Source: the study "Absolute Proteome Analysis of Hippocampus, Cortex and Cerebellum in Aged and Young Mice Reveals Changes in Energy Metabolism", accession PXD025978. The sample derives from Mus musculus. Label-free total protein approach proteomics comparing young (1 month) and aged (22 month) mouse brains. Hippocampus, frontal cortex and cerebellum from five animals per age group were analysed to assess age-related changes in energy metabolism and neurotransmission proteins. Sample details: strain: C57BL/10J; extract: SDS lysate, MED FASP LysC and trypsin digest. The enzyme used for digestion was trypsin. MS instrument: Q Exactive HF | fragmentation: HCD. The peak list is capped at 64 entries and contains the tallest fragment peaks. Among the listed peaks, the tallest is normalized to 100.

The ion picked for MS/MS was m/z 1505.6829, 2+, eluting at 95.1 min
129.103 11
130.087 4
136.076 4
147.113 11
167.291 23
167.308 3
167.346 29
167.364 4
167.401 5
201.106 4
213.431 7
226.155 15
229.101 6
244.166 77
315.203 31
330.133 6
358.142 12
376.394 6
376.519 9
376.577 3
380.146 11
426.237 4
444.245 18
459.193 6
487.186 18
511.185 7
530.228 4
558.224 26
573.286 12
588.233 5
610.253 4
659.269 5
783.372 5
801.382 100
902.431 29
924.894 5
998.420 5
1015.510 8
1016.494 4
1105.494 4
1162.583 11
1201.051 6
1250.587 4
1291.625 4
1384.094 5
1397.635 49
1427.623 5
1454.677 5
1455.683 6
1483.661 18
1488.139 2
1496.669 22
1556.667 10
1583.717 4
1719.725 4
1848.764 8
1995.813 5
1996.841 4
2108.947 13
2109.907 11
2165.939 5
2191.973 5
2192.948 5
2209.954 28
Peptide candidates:
* TDYMVGSYGPRAEEYEFLTPMEEAPK | secure
Precursor error: +3.3 ppm | Matched intensity: 81% | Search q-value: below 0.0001 | Protein match: Rho GDP-dissociation inhibitor 1 (Arhgdia, Q99PT1) | Protein positions: 142-167 | Precursor neutral mass: 3009.351 Da | Stretches of unproven order: T1-D2, G6-E13, P20-M21
Labelled peaks:
ion	m/z
y1-H2O	129.103
y1-NH3	130.087
imm. Y	136.076
y1	147.113
internal PM-CO	201.106
y2-H2O	226.155
internal PM	229.101
y2	244.166
y3	315.203
internal PME	358.142
b3	380.146
y4-H2O	426.237
y4	444.245
internal TPME	459.193
internal PMEE	487.186
b4	511.185
internal PMEEA	558.224
y5	573.286
b5	610.253
y7-H2O	783.372
y7	801.382
y8	902.431
b16^2	924.894
b17^2	998.420
y9	1015.510
b19^2	1105.494
y10	1162.583
y21^2	1201.051
y22^2	1250.587
y11	1291.625
b24^2	1384.094
y24^2	1397.635
b13	1427.623
y12	1454.677
y12+i	1455.683
precursor-H2O^2	1496.669
b14	1556.667
y13	1583.717
b15	1719.725
b16	1848.764
b17	1995.813
b18	2108.947
b19-H2O	2191.973
b19-NH3	2192.948
b19	2209.954